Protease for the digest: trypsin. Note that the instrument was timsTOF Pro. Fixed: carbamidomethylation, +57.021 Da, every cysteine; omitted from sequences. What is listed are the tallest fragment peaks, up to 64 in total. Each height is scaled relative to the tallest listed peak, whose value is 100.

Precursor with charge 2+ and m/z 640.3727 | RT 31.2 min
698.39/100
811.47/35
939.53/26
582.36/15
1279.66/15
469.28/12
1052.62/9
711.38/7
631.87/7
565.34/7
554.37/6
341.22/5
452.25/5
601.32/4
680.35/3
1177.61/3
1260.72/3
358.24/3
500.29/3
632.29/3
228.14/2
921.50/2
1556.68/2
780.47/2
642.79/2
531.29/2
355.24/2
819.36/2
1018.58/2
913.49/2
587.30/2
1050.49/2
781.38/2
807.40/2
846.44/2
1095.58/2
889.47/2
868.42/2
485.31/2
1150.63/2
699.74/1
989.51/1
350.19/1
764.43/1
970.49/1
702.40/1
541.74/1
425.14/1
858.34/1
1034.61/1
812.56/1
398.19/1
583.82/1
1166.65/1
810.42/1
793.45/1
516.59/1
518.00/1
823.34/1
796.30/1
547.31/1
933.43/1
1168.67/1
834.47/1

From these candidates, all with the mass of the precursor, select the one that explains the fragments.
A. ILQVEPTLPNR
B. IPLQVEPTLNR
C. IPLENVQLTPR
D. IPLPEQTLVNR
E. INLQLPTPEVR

INLQLPTPEVR, candidate E. The matched b and y ions number 2 for A, 1 for B, 1 for C, 1 for D and 11 for E.

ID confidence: 0.99
Fragment assignments: 228.14 = b2, 341.22 = b3, 355.24 = internal-LQL, 452.25 = b4-NH3, 469.28 = b4, 500.29 = y4, 554.37 = a5, 565.34 = b5-NH3, 582.36 = b5, 631.87 = precursor-NH3^2, 698.39 = y6, 780.47 = b7, 793.45 = y7-H2O, 811.47 = y7, 939.53 = y8, 1034.61 = y9-H2O, 1052.62 = y9, 1166.65 = y10